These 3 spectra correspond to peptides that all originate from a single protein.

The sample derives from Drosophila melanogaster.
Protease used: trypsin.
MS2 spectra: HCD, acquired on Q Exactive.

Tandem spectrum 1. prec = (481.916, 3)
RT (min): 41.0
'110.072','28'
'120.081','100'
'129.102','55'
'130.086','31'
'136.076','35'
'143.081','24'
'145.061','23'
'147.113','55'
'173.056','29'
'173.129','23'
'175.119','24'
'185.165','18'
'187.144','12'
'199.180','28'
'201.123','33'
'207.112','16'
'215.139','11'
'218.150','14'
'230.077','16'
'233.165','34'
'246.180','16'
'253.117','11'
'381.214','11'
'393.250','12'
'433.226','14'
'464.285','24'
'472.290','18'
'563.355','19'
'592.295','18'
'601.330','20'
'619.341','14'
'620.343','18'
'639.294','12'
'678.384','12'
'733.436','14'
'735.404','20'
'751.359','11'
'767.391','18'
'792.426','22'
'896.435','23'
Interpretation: IFSSIEKEEYAK
Confidence: 99%
Peak labels: 120.081 = imm(F) | 129.102 = y1-H2O | 130.086 = y1-NH3 | 136.076 = imm(Y) | 147.113 = y1 | 201.123 = y2-NH3 | 218.150 = y2 | 233.165 = a2 | 381.214 = y3 | 592.295 = y10 2+ | 639.294 = y5 | 767.391 = y6 | 896.435 = y7

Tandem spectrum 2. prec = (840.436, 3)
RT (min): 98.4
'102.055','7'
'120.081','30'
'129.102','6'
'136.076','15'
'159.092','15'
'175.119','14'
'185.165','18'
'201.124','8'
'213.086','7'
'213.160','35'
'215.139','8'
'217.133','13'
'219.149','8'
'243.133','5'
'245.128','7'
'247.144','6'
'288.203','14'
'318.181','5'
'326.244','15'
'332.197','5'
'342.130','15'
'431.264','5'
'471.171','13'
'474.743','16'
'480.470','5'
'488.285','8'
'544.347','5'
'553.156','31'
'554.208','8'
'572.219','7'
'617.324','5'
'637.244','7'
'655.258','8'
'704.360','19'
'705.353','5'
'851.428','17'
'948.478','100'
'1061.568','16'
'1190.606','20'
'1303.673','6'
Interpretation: VLLFAPDEETTIELPFSEAELR
Confidence: 99%
Peak labels: 102.055 = imm(E) | 120.081 = imm(F) | 175.119 = y1 | 185.165 = a2 | 213.086 = PD internal | 213.160 = b2 | 215.139 = TI internal | 217.133 = PF-CO internal | 243.133 = IE internal | 245.128 = PF internal | 288.203 = y2 | 326.244 = b3 | 332.197 = LFA internal | 342.130 = PDE internal | 471.171 = PDEE internal | 474.743 = y8 2+ | 488.285 = y4 | 544.347 = b5 | 572.219 = PDEET internal | 617.324 = y5 | 704.360 = y6 | 851.428 = y7 | 948.478 = y8 | 1061.568 = y9 | 1190.606 = y10

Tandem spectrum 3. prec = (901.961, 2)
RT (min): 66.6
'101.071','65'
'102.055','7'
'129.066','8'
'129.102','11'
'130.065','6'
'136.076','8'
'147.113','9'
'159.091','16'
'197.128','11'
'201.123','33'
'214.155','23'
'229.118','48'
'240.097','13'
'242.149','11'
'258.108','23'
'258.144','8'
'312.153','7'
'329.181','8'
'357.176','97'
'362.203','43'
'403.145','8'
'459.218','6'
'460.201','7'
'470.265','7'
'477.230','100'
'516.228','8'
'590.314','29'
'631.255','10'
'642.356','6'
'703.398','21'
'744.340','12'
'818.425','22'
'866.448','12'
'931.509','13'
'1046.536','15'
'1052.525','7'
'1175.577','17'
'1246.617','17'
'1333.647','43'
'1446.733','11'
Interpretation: VEQISAEDIDLIN[+0.9840]SQK
Confidence: 90%
Peak labels: 101.071 = imm(Q) | 102.055 = imm(E) | 129.102 = y1-H2O | 147.113 = y1 | 201.123 = a2 | 214.155 = QI-CO internal | 229.118 = b2 | 240.097 = EQ-H2O internal | 242.149 = QI internal | 258.108 = EQ internal | 258.144 = y2-NH3 | 329.181 = a3 | 357.176 = b3 | 362.203 = y3 | 403.145 = SAED internal | 459.218 = y4-H2O | 460.201 = y4-NH3 | 470.265 = b4 | 477.230 = y4 | 590.314 = y5 | 703.398 = y6 | 818.425 = y7 | 931.509 = y8 | 1046.536 = y9 | 1175.577 = y10 | 1246.617 = y11 | 1333.647 = y12 | 1446.733 = y13

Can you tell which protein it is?
FACT complex subunit Ssrp1 (Ssrp, Q05344).

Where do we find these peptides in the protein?
VEQISAEDIDLINSQK (40-55), VLLFAPDEETTIELPFSEAELR (274-295), IFSSIEKEEYAK (402-413).

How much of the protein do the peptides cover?
Covered residues: 50/723 (7%).